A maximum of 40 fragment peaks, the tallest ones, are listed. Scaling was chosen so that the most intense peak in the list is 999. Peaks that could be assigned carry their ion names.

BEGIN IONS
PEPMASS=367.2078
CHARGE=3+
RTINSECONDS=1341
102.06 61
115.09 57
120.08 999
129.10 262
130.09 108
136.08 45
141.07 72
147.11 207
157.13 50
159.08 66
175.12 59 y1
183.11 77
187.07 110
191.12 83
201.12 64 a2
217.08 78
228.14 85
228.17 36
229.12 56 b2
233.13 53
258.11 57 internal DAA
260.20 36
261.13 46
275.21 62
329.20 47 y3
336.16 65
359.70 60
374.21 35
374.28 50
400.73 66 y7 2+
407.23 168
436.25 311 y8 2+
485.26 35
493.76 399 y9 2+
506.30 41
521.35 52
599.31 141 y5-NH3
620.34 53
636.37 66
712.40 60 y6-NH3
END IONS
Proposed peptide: LDAAIMRPGR (99%)
Molecular formula: C46H82N16O13S
Monoisotopic mass: 1098.5968 Da
Precursor mass error: +4.3 ppm
Matched intensity: 28%
Backbone bonds with an ion: 5 of 9
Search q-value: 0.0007
Order not fixed by the main ion series: A4-R7, P8-G9

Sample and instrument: organism=Saccharomyces cerevisiae. The sample: material: mitochondria; genotype: fmp40 deletion; method: Orbitrap Exploris 480, DDA positive mode. Protein digestion was performed with trypsin. Fragmented using HCD.